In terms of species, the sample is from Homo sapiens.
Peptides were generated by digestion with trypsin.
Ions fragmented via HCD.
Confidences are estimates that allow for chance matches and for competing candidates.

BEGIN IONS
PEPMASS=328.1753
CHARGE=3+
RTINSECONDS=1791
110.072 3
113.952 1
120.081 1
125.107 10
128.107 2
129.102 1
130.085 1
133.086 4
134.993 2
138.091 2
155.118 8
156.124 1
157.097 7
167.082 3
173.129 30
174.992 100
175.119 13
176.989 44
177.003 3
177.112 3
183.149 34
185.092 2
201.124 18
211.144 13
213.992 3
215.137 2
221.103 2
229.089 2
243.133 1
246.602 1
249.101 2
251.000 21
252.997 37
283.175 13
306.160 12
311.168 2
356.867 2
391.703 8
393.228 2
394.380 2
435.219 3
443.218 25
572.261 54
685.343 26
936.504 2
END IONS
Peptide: LSPLEHMR, probability 0.99
Formula: C42H71N13O12S; Calculated monoisotopic mass: 981.5066 Da; Explained intensity: 36%; Protein: Rho GTPase-activating protein 44 (ARHGAP44, Q17R89); Precursor neutral mass: 981.504 Da; Residues the ladder does not order: none
Assignments:
175.119: y1
306.160: y2
443.218: y3
572.261: y4
685.343: y5
391.703: y6 2+
435.219: y7 2+
201.124: b2
173.129: a2
110.072: imm(H)